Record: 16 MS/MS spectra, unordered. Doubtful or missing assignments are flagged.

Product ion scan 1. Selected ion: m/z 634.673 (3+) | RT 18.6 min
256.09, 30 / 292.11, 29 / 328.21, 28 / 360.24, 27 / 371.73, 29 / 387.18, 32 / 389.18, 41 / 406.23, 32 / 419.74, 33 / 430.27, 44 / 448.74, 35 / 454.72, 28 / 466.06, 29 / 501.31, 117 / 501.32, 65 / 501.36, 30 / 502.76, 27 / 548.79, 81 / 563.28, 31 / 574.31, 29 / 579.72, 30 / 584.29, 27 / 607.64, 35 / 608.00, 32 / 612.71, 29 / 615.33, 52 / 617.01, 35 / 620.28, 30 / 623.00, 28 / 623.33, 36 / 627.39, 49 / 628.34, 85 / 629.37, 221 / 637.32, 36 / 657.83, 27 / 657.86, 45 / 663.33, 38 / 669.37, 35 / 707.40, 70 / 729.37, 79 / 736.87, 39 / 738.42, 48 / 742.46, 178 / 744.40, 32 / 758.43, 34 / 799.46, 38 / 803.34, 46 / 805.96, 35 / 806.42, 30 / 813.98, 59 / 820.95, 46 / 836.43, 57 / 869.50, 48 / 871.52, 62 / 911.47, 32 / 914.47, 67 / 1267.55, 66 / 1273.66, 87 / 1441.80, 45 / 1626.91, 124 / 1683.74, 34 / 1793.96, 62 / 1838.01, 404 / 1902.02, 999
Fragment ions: y_4 at 430.27 | y_5 at 501.31 | y_6 at 629.37 | y_7 at 742.46 | y_7^2 at 371.73 | y_11^2 at 657.86 | y_14 at 1626.91 | b_3 at 389.18 | b_10^2 at 637.32 | b_12^2 at 736.87 | prec at 1902.02
Proposed peptides:
- M[+15.9949]QLAKK[+57.0215]EEELQAALAR (prob. 10%)
- M[+15.9949]QLAKKEEE[+57.0215]LQAALAR (prob. 10%)
- M[+15.9949]QLAKKEE[+57.0215]ELQAALAR (prob. 5%)
- M[+15.9949]QLAKKE[+57.0215]EELQAALAR (prob. 5%)

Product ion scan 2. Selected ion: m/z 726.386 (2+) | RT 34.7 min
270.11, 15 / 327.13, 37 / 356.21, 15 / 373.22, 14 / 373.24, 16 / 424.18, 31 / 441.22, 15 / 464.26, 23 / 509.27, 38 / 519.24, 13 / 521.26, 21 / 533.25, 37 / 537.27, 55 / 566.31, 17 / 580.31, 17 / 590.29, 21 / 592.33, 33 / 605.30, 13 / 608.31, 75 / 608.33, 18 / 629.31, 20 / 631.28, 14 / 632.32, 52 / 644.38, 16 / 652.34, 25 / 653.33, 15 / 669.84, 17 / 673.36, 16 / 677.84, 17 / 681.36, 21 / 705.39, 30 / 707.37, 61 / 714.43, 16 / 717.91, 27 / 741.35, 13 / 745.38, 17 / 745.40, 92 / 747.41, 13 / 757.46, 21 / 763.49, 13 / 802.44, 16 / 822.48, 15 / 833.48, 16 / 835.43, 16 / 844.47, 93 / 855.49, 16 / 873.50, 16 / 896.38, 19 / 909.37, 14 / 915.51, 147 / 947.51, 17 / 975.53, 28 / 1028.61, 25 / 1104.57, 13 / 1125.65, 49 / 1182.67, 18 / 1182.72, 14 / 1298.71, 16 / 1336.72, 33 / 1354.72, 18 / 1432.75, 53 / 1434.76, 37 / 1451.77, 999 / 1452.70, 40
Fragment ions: y_3 at 373.22 | y_4 at 533.25 | y_5 at 632.32 | y_6 at 745.40 | y_7 at 844.47 | y_8 at 915.51 | y_9 at 1028.61 | y_10 at 1125.65 | y_11 at 1182.67 | y_13 at 1354.72 | b_3 at 270.11 | b_4 at 327.13 | b_5 at 424.18 | b_6 at 537.27 | b_7 at 608.31 | b_8 at 707.37 | y_13-H2O at 1336.72 | b_7-H2O at 590.29 | b_9-H2O at 802.44 | a_6 at 509.27 | a_7 at 580.31 | prec at 1451.77
Proposed peptides:
- PGDGPIAVIVC[+57.0215]PTR (prob. 99%)
Bonds covered: 10 of 13
Species: Mus musculus

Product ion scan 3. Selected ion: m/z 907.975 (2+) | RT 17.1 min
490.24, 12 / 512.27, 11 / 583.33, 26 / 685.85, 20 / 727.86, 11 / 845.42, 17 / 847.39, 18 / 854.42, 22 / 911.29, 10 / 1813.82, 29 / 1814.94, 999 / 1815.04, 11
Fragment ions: b_6 at 583.33 | y_13-H2O^2 at 685.85 | prec at 1814.94
Proposed peptides:
- GAIQGRPPYAASAEEVAK (prob. 35%)

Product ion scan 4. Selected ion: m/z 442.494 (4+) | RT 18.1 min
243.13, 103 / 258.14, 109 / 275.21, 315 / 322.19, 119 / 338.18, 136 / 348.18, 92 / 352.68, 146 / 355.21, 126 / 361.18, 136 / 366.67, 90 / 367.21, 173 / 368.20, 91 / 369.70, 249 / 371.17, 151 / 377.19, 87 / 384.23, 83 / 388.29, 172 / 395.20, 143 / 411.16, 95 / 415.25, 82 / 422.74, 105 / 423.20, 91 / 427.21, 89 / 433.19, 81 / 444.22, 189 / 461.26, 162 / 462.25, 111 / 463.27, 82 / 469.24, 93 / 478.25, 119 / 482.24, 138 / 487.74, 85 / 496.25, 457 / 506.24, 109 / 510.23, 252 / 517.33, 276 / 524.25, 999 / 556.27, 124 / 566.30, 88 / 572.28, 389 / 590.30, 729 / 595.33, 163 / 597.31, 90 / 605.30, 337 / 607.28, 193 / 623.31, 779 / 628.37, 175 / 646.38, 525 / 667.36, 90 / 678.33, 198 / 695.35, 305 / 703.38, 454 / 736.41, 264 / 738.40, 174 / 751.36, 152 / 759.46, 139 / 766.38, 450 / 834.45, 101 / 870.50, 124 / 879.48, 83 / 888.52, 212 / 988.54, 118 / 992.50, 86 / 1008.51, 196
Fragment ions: y_2 at 275.21 | y_3 at 388.29 | y_4 at 517.33 | y_5 at 646.38 | y_6 at 759.46 | b_6 at 695.35 | b_6^2 at 348.18 | b_7 at 766.38 | b_8 at 879.48 | b_9 at 1008.51 | y_5-H2O at 628.37 | y_7-H2O at 870.50 | b_3-H2O at 367.21 | b_3-NH3 at 368.20 | b_4-NH3 at 496.25 | b_5-NH3 at 607.28 | b_6-NH3 at 678.33 | a_6 at 667.36 | a_7 at 738.40
Proposed peptides:
- QKQQE[-18.0106]AALELEELKK (prob. 85%)
Bonds covered: 8 of 14
Species: Mus musculus

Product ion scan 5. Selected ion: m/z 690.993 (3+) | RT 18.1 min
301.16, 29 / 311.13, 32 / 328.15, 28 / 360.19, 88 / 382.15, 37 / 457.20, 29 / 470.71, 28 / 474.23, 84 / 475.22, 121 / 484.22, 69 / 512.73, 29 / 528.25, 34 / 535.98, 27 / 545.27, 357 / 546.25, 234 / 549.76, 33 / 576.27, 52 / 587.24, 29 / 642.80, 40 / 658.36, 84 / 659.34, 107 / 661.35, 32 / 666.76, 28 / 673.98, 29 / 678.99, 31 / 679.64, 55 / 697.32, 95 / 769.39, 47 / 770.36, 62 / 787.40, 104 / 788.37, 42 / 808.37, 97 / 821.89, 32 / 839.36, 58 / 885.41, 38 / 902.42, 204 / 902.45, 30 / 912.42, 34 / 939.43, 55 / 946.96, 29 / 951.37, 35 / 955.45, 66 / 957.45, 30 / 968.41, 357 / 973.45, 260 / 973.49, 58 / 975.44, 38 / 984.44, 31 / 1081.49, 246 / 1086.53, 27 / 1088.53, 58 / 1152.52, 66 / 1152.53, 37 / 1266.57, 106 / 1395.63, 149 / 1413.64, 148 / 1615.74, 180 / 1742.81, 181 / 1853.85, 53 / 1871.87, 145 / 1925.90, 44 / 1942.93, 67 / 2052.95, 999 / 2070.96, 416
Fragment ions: y_4 at 360.19 | y_5 at 474.23 | y_6 at 545.27 | y_7 at 658.36 | y_8 at 787.40 | y_9 at 902.42 | y_10 at 973.45 | y_11 at 1086.53 | y_15 at 1615.74 | y_15^2 at 808.37 | y_17 at 1871.87 | y_18 at 1942.93 | b_9^2 at 549.76 | b_11^2 at 642.80 | b_12 at 1413.64 | y_5-NH3 at 457.20 | y_6-NH3 at 528.25 | y_8-H2O at 769.39 | y_8-NH3 at 770.36 | y_10-H2O at 955.45 | y_17-H2O at 1853.85 | y_18-NH3 at 1925.90 | b_3-NH3 at 311.13 | b_7-NH3 at 839.36 | b_8-NH3 at 968.41 | b_8-H2O^2 at 484.22 | b_9-NH3 at 1081.49 | b_10-NH3 at 1152.53 | b_10-H2O^2 at 576.27 | b_11-H2O at 1266.57 | b_12-H2O at 1395.63 | prec at 2070.96
Proposed peptides:
- QAQQERDELADEIANS[-18.0106]SGK (prob. 45%)
- QAQQERDELADEIANSS[-18.0106]GK (prob. 45%)
Species: Mus musculus

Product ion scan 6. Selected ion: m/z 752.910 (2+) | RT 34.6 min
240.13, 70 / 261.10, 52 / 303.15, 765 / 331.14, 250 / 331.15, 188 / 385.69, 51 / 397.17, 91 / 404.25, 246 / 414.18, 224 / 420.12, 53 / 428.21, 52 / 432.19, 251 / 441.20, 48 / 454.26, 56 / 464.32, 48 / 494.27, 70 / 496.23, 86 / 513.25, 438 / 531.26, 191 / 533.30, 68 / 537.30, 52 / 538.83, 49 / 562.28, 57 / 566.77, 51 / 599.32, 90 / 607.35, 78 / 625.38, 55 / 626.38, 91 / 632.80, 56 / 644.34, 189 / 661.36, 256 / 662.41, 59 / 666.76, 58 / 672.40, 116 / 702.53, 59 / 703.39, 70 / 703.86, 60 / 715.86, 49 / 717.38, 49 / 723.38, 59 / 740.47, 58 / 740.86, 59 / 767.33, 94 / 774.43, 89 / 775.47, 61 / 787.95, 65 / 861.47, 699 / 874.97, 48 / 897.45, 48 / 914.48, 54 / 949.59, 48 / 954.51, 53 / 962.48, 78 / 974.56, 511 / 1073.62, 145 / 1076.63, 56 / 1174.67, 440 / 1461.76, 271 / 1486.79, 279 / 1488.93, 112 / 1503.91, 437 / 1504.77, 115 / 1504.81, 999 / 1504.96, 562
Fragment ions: y_4 at 404.25 | y_5 at 533.30 | y_6 at 661.36 | y_7 at 774.43 | y_8 at 861.47 | y_9 at 974.56 | y_10 at 1073.62 | y_11 at 1174.67 | b_2 at 331.14 | b_3 at 432.19 | b_4 at 531.26 | b_5 at 644.34 | b_3-H2O at 414.18 | b_4-H2O at 513.25 | b_8-H2O at 954.51 | a_2 at 303.15 | prec at 1504.81
Proposed peptides:
- [+57.0215]-C[+57.0215]LTVLSLQESGLK (prob. 70%)

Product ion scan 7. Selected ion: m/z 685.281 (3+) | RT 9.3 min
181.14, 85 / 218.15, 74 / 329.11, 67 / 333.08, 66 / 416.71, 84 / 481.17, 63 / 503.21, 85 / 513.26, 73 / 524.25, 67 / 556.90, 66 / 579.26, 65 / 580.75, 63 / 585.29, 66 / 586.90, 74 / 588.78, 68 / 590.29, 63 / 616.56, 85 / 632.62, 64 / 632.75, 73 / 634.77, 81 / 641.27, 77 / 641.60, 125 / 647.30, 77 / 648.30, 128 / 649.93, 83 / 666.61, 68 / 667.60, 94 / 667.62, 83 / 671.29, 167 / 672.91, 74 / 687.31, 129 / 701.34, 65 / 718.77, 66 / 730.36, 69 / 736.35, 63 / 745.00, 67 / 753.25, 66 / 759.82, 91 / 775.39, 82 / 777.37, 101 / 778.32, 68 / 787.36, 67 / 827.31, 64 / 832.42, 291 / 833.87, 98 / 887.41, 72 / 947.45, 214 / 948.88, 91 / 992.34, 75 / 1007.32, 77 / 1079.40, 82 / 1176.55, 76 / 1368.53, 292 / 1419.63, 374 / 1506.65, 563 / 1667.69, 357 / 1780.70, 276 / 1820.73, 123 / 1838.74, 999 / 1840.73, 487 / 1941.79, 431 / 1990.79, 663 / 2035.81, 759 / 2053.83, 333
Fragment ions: y_2 at 218.15 | y_7 at 647.30 | y_8 at 775.39 | y_9 at 832.42 | y_9^2 at 416.71 | y_10 at 947.45 | y_14 at 1419.63 | y_15 at 1506.65 | y_18 at 1838.74 | y_18-H2O at 1820.73 | prec at 2053.83
Proposed peptides:
- [+57.0215]-GTGDC[+57.0215]SDEEVDGKADGADAK (prob. 25%)
- GTGD[+57.0215]C[+57.0215]SDEEVDGKADGADAK (prob. 5%)

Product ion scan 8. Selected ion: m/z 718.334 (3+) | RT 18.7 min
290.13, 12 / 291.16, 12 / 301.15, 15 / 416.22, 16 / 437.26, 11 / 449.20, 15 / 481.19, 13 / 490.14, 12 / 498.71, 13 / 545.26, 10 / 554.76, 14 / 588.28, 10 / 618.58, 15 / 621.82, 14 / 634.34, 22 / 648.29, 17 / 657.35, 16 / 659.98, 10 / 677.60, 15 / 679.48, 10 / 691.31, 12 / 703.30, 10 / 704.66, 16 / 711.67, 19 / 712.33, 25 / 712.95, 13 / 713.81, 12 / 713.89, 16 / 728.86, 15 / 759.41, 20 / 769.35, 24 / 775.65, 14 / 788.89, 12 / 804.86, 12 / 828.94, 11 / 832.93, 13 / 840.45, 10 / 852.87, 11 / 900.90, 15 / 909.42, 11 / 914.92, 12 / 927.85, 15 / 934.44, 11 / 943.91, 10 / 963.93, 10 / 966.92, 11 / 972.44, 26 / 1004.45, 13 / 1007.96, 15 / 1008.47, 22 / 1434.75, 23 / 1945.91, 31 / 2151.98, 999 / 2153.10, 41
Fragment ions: y_3 at 291.16 | y_19^2 at 1008.47 | b_9^2 at 554.76 | b_15^2 at 852.87 | y_18-H2O^2 at 963.93 | b_12-H2O^2 at 703.30 | b_18-NH3^2 at 966.92 | prec-H2O^3 at 712.33
Proposed peptides:
- HAEQERDELADEIAN[-17.0265]SASGK (prob. 30%)

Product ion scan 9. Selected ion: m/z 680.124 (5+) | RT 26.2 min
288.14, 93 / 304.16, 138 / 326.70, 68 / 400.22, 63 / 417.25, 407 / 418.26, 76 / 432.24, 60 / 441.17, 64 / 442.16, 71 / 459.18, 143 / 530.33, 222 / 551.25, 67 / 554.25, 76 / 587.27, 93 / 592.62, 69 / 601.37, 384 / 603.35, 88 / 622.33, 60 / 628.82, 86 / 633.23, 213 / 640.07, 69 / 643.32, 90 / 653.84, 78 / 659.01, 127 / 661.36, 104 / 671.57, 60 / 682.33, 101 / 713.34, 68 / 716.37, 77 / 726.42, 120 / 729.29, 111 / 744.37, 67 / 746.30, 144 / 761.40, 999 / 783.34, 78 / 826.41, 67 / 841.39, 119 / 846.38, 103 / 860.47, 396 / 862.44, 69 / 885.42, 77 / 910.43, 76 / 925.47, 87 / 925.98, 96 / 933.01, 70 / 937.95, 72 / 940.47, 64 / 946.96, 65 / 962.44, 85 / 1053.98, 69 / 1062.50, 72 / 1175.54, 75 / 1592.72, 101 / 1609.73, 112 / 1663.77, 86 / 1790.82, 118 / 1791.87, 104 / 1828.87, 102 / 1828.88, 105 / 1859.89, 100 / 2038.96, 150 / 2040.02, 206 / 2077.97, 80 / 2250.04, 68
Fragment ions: y_2 at 304.16 | y_3 at 417.25 | y_4 at 530.33 | y_5 at 601.37 | y_6 at 761.40 | y_7 at 860.47 | y_12^2 at 716.37 | b_2 at 288.14 | b_6 at 746.30 | b_21^3 at 846.38 | y_3-NH3 at 400.22 | y_6-NH3 at 744.37 | y_11-H2O^2 at 643.32 | b_6-NH3 at 729.29 | int(QNTD) at 459.18
Proposed peptides:
- [+43.0058]-IMQNTDPHSQEYVEHLKDEAQVC[+57.0215]AIIER (prob. 40%)

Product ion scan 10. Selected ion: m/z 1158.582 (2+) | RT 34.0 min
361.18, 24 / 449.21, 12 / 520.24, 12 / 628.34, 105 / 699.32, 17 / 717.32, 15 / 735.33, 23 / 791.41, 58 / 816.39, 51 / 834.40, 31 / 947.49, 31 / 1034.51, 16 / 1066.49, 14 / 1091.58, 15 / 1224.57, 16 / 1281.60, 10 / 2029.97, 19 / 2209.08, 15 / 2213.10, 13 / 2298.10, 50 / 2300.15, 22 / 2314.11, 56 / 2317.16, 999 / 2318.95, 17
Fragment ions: y_3 at 361.18 | y_6 at 628.34 | y_7 at 791.41 | y_12 at 1224.57 | b_16-H2O^2 at 834.40
Proposed peptides:
- KDLFANTVLSGGSTMYPGIADR selected as M+3 (prob. 40%)
- KDLFAN[+0.9840]TVLSGGSTMYPGIADR selected as M+2 (prob. 20%)

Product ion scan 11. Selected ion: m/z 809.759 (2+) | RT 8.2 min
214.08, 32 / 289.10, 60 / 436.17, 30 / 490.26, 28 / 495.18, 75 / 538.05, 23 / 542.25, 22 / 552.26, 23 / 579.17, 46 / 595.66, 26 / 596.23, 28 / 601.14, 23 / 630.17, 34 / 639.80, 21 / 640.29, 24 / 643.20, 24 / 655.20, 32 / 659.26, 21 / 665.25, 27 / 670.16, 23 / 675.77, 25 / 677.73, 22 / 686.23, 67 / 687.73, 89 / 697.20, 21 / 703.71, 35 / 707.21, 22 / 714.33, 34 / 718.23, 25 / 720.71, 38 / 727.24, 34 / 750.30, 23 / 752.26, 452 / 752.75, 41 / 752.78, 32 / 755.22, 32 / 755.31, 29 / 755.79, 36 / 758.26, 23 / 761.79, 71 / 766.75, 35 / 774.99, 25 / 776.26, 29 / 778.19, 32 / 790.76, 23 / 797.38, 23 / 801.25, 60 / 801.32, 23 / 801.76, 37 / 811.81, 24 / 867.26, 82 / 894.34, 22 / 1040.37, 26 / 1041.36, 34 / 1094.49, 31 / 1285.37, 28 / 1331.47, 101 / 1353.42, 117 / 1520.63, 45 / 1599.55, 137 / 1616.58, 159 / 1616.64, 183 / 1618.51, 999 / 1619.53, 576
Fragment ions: none made
Proposed peptides: no confident match

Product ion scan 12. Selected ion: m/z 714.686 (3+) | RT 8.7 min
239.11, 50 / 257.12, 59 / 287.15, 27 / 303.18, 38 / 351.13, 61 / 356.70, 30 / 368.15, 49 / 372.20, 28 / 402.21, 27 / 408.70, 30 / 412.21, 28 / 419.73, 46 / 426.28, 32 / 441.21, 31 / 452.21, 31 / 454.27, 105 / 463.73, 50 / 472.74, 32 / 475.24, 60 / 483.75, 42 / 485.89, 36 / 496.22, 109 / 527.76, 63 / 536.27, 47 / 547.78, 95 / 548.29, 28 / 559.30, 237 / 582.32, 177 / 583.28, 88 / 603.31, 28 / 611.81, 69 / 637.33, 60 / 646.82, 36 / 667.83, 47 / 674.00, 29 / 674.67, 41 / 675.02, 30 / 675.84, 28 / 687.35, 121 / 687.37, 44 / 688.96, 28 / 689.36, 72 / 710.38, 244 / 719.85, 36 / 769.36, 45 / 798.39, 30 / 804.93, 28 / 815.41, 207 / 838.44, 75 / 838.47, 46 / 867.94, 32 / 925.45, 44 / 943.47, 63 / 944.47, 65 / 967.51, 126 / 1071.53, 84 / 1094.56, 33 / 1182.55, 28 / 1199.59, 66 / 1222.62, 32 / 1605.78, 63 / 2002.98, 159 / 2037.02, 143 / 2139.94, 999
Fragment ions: y_2 at 303.18 | y_8^2 at 536.27 | b_5 at 559.30 | b_6 at 687.35 | b_7 at 815.41 | b_8 at 943.47 | b_9 at 1071.53 | b_10 at 1199.59 | y_7-NH3^2 at 463.73 | y_8-NH3^2 at 527.76 | y_11-NH3^2 at 719.85 | b_7-NH3 at 798.39 | b_8-H2O at 925.45 | b_10-NH3 at 1182.55 | b_8 iso1 at 944.47
Proposed peptides:
- [+57.0215]-MVSALQQQQQQQQQQQR (prob. 35%)

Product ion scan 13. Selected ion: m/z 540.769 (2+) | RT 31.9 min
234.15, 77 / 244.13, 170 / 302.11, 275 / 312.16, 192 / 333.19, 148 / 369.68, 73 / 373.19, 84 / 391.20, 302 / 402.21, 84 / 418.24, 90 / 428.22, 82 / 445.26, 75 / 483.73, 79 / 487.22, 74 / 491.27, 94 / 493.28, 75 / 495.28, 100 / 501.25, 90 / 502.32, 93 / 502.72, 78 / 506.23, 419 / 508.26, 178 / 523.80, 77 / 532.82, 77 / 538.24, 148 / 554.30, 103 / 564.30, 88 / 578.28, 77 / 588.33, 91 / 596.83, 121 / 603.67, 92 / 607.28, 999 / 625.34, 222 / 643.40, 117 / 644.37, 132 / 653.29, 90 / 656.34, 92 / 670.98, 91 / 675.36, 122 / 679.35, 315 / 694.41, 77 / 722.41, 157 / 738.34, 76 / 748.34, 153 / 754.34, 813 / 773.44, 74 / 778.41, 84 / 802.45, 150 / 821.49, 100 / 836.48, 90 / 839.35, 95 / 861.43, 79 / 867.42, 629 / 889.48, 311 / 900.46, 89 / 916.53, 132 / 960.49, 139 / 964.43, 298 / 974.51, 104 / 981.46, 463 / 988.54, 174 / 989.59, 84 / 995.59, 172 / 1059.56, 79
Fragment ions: y_2 at 244.13 | y_3 at 391.20 | y_4 at 506.23 | y_5 at 607.28 | y_6 at 754.34 | y_7 at 867.42 | y_8 at 981.46 | y_3-H2O at 373.19 | y_8-NH3 at 964.43
Proposed peptides:
- VNLFTDFD[-18.0106]K (prob. 85%)
Bonds covered: 7 of 8
Species: Mus musculus

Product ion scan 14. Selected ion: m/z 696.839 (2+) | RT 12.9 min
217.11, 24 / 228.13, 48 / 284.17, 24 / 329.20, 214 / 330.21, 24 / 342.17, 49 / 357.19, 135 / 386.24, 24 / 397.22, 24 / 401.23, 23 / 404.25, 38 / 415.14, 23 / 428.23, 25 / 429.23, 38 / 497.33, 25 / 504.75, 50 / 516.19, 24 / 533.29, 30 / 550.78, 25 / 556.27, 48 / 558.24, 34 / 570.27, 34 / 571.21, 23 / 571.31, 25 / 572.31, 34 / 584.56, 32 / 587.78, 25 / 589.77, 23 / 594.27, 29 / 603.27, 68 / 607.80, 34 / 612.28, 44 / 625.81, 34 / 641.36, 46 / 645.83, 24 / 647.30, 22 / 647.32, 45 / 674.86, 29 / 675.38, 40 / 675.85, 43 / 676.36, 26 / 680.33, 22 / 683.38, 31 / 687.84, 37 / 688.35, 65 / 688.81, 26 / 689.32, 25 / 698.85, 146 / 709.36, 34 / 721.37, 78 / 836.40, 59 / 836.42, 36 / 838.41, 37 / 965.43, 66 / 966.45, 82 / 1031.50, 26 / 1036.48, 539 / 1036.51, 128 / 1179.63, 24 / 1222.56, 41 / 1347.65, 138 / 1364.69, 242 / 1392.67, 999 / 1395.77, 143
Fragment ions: y_3 at 404.25 | y_4 at 533.29 | y_6 at 721.37 | y_7 at 836.40 | y_8 at 965.43 | y_9 at 1036.48 | y_10 at 1222.56 | b_2 at 357.19 | b_3 at 428.23 | y_3-H2O at 386.24 | y_10-NH3^2 at 603.27 | a_2 at 329.20 | prec-H2O^2 at 687.84
Proposed peptides:
- [+57.0215]-LWAEDSTEKEK (prob. 75%)

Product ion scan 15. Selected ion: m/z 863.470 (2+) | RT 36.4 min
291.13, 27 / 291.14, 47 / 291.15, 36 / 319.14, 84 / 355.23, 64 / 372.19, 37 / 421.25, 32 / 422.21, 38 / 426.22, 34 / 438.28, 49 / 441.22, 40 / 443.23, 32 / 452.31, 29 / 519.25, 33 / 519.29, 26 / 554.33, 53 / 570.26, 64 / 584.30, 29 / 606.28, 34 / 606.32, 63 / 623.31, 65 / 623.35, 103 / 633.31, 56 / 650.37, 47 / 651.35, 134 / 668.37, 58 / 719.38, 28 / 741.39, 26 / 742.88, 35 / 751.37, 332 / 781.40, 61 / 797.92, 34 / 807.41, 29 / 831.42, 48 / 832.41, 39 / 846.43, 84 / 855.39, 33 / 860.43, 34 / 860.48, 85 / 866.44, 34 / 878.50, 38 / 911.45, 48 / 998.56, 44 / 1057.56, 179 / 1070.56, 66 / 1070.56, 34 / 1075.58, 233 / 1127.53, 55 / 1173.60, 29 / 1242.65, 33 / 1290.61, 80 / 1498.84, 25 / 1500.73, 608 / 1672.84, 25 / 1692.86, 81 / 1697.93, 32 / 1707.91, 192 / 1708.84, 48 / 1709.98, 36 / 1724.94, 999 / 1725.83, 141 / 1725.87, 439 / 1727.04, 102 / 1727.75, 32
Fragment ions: none made
Proposed peptides: no confident match

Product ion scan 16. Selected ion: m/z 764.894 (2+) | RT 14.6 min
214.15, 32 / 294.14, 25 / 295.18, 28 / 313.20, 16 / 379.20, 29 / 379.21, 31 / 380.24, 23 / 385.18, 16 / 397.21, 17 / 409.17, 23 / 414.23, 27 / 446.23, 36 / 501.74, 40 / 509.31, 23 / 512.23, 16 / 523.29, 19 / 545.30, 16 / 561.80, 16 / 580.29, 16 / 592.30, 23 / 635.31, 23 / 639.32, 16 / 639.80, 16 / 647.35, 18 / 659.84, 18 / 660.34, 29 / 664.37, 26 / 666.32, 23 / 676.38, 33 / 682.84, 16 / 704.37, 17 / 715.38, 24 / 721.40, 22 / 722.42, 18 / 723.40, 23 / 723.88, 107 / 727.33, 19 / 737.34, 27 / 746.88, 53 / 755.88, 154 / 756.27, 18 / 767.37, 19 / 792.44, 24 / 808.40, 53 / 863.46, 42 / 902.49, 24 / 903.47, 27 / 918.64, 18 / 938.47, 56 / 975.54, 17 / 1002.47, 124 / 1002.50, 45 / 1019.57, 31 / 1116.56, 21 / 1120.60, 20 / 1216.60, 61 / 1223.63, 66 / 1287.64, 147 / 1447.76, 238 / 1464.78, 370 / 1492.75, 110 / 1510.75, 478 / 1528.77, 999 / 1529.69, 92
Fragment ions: y_2 at 294.14 | y_3 at 409.17 | y_7 at 808.40 | y_8 at 1002.47 | y_8^2 at 501.74 | y_10 at 1216.60 | y_11 at 1287.64 | b_4 at 414.23 | b_6 at 721.40 | b_7 at 792.44 | b_9 at 1019.57 | b_10 at 1120.60 | y_4-CH4SO at 446.23 | y_5-CH4SO at 545.30 | y_8-CH4SO at 938.47 | y_11-CH4SO at 1223.63 | y_11-H2O^2 at 635.31 | b_3-H2O at 295.18 | b_4-NH3 at 397.21 | b_5-H2O at 509.31 | b_6-NH3 at 704.37 | b_8-H2O at 902.49 | b_8-NH3 at 903.47 | b_12-H2O^2 at 682.84 | a_2 at 214.15 | prec-H2O^2 at 755.88 | prec at 1528.77
Proposed peptides:
- QIATLH[+57.0215]AQVTDM[+15.9949]K (prob. 75%)

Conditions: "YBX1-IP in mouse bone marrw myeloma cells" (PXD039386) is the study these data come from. The sample is from Mus musculus. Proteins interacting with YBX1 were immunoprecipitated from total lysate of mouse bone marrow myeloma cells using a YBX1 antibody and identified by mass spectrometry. Conditions of this sample: material: bone marrow myeloma cells; treatment: immunoprecipitation with anti-YBX1 antibody; extract: YBX1 immunoprecipitate, in-gel trypsin digest. Proteins were proteolysed with trypsin. The mass spectrometer used was Q Exactive HF, with CID as the fragmentation method.